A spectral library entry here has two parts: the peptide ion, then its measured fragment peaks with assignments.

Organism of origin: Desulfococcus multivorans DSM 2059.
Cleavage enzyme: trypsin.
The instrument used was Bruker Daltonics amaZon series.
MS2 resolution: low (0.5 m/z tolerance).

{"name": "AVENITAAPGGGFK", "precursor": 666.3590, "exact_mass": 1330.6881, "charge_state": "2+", "ms2": {"294.02": 0.017, "295.01": 0.019, "300.01": [0.027, "b3"], "408.17": [0.022, "y4"], "414.21": [0.024, "b4"], "473.21": 0.036, "486.22": 0.022, "499.28": [0.041, "a5"], "509.21": [0.020, "b5-H2O"], "510.25": [0.273, "b5-NH3"], "527.27": [0.531, "b5"], "530.22": 0.066, "548.61": 0.026, "555.81": 0.018, "562.30": [0.720, "y6"], "564.72": 0.181, "581.29": [0.187, "y12(2+)"], "593.21": 0.031, "602.81": 0.023, "610.35": [0.097, "b6-H2O"], "613.08": 0.042, "615.38": 0.027, "628.10": 0.068, "628.38": [0.069, "b6"], "633.29": [0.718, "y7"], "636.73": 0.159, "641.29": 0.017, "644.82": 0.024, "645.61": 0.050, "647.54": 0.096, "651.61": 0.018, "654.81": 0.035, "656.52": 0.076, "657.33": 0.075, "657.78": [0.390, "precursor-H2O(2+)"], "659.20": 0.058, "664.28": 0.028, "678.42": 0.023, "681.27": [0.073, "b7-H2O"], "682.32": [0.125, "b7-NH3"], "683.27": 0.194, "693.27": 0.019, "699.33": [0.317, "b7"], "704.33": [0.251, "y8"], "716.25": 0.023, "718.41": 0.030, "730.81": 0.018, "734.41": 0.018, "743.61": 0.017, "752.35": [0.053, "b8-H2O"], "753.34": [0.211, "b8-NH3"], "756.03": 0.021, "770.37": [0.612, "b8"], "805.42": [1.000, "y9"], "843.41": 0.058, "883.21": 0.026, "893.41": 0.020, "918.63": [0.075, "y10"], "988.41": 0.019, "1021.41": [0.033, "b12-NH3"], "1161.57": [0.039, "y12"], "1167.81": 0.031, "1185.73": 0.022, "1187.61": 0.023}}
Chance of being right: 0.99